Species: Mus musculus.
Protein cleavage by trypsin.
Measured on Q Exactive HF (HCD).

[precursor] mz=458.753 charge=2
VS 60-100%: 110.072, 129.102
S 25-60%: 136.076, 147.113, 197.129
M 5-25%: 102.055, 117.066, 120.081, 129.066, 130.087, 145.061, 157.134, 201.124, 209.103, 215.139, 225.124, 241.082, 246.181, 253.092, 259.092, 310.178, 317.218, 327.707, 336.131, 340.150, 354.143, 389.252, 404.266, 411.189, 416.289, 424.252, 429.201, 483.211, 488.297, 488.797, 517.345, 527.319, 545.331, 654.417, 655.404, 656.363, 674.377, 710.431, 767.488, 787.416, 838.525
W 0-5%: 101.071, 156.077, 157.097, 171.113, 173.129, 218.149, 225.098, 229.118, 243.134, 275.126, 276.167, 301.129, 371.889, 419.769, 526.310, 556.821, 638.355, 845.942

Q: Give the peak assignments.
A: 147.113 is y1 +K, 246.181 is y2 +V, 317.218 is y3 +A, 416.289 is y4 +V, 545.331 is y5 +E, 674.377 is y6 +E, 243.134 is b2 +EL, 129.102 is y1-H2O, 130.087 is y1-NH3, 527.319 is y5-H2O, 656.363 is y6-H2O, 225.124 is b2-H2O, 483.211 is b4-H2O, 102.055 is a1, 215.139 is a2, 429.201 is internal EEVA

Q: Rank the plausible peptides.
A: ELEEVAVK
ID confidence: very strong
Looks chimeric with: SGVTDHYALDDHHALHLTRK, 5+, precursor 458.04. Ions: 145.061 is b2, 404.266 is y3, 517.345 is y4, 767.488 is y6, 838.525 is y7